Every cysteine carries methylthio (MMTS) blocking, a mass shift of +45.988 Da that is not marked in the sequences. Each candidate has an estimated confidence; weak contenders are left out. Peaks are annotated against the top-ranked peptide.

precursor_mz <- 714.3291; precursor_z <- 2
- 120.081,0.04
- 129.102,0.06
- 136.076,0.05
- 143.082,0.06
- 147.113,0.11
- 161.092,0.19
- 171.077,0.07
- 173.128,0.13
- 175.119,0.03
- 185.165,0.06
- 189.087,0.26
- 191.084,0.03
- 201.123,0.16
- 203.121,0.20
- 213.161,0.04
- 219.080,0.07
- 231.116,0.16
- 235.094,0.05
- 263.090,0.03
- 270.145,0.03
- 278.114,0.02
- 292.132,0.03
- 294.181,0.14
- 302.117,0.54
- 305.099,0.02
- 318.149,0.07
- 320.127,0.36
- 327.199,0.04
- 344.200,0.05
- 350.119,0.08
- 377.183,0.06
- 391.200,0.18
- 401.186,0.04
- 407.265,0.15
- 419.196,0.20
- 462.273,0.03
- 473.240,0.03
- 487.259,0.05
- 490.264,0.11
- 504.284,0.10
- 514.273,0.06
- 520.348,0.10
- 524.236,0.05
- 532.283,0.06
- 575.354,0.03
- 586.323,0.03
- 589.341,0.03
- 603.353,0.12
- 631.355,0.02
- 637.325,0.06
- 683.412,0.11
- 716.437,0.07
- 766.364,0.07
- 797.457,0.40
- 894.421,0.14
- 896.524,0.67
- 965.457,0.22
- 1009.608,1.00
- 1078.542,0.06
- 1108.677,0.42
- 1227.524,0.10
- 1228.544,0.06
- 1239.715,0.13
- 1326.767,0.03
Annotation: a2 = 173.13, y1 = 175.12, b2 = 201.12, b3 = 350.12, y4 = 524.24, y5 = 637.33, y6 = 766.36, y7 = 894.42, y8 = 965.46, y9 = 1078.54, y10 = 1227.52
Assignment: SLCLAQEICSLR (fairly confident)
Modifications: only the fixed ones; Calculated monoisotopic mass: 1426.6441 Da; Precursor mass error: -0.3 ppm; Bond coverage: 8 of 11; Protein's organism: Rattus norvegicus
Likely also present: TSMVLVNYLLFK, 2+, precursor 714.41. Ions: y1 = 147.11, b2 = 189.09, y2 = 294.18, b3 = 320.13, y3 = 407.27, b4 = 419.20, y4 = 520.35, b5 = 532.28, b6 = 631.36, y5 = 683.41, y6 = 797.46, y7 = 896.52, y8 = 1009.61, y9 = 1108.68, y10 = 1239.72

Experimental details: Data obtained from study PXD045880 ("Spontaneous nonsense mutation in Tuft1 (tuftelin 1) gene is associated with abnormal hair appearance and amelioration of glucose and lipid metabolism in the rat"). Species: Rattus norvegicus. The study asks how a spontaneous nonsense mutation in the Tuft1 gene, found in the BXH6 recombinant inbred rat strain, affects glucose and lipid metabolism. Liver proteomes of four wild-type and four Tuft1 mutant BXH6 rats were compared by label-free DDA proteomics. Cleaved with trypsin. MS2 spectra: HCD, acquired on Orbitrap Exploris 480.